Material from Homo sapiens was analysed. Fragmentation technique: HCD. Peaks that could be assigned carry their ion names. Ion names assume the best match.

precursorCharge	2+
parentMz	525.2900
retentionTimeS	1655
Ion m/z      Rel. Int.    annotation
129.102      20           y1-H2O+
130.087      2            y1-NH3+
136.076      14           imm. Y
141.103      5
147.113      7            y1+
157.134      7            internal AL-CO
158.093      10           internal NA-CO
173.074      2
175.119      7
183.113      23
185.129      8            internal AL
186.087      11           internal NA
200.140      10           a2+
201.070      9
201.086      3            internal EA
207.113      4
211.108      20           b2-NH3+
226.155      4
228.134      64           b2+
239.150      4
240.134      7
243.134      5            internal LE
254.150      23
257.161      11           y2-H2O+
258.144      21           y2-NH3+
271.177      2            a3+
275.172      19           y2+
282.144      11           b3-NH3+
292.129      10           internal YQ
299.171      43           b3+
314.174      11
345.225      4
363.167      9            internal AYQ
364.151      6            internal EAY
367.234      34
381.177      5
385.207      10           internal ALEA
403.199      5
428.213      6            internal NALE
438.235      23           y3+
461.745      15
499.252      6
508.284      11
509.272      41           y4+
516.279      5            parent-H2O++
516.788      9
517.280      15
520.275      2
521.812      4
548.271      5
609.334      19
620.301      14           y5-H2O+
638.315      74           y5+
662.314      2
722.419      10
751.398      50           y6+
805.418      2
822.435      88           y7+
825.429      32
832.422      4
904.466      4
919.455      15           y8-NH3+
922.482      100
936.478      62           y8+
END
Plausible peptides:
#1 INALEAYQK (90%)
Calculated monoisotopic mass: 1048.5553 Da
Bond coverage: 8 of 8
Protein: Cytosolic non-specific dipeptidase (CNDP2, Q96KP4)
Position in protein: 141-149
Protein's organism: Homo sapiens
Precursor neutral mass: 1048.565 Da